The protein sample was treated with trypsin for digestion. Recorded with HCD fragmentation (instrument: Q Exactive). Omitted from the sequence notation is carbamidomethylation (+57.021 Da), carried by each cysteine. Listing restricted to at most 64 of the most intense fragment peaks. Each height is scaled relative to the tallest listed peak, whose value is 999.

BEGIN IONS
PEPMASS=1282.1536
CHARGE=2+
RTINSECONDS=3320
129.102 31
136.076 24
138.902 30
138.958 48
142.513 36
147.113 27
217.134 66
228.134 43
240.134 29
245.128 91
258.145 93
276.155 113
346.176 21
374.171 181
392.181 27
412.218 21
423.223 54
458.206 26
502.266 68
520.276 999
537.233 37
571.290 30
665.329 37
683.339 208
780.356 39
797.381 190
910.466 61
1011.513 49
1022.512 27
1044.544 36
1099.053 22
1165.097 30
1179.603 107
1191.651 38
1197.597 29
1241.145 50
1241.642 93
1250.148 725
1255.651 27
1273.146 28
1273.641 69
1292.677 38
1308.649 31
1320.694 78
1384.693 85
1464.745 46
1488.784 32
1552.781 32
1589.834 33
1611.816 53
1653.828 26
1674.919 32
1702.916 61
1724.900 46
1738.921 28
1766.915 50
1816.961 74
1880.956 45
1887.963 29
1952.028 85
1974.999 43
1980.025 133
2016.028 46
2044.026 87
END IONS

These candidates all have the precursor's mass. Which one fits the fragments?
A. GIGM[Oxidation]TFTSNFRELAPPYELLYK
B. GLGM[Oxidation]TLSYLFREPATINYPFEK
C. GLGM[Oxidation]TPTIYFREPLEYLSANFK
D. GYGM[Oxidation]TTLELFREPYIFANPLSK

GLGM[Oxidation]TLSYLFREPATINYPFEK (B). Matching b and y ions: 3 for A, 25 for B, 3 for C and 1 for D.

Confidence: 99%
Explained peaks: 147.113 = y1, 276.155 = y2, 423.223 = y3, 520.276 = y4, 683.339 = y5, 797.381 = y6, 910.466 = y7, 1011.513 = y8, 1179.603 = y10, 1308.649 = y11, 1464.745 = y12, 1611.816 = y13, 1724.900 = y14, 1887.963 = y15, 1974.999 = y16, 1044.544 = y17 2+, 228.134 = b3, 1255.651 = b11, 1384.693 = b12, 1552.781 = b14, 1653.828 = b15, 1766.915 = b16, 1880.956 = b17, 2044.026 = b18, 1022.512 = b18 2+, 129.102 = y1-H2O, 258.145 = y2-H2O, 502.266 = y4-H2O, 665.329 = y5-H2O, 780.356 = y6-NH3, 412.218 = b5-CH4SO, 458.206 = b5-H2O, 571.290 = b6-H2O, 1191.651 = b11-CH4SO, 1320.694 = b12-CH4SO, 1488.784 = b14-CH4SO, 1589.834 = b15-CH4SO, 1702.916 = b16-CH4SO, 1816.961 = b17-CH4SO, 1980.025 = b18-CH4SO, 1738.921 = a16, 2016.028 = a18, 1250.148 = p-CH4SO 2+, 1273.146 = p-H2O 2+, 1273.641 = p-NH3 2+, 217.134 = int(PF-CO), 245.128 = int(PF), 374.171 = int(PFE), 537.233 = int(YPFE), 136.076 = immonium Y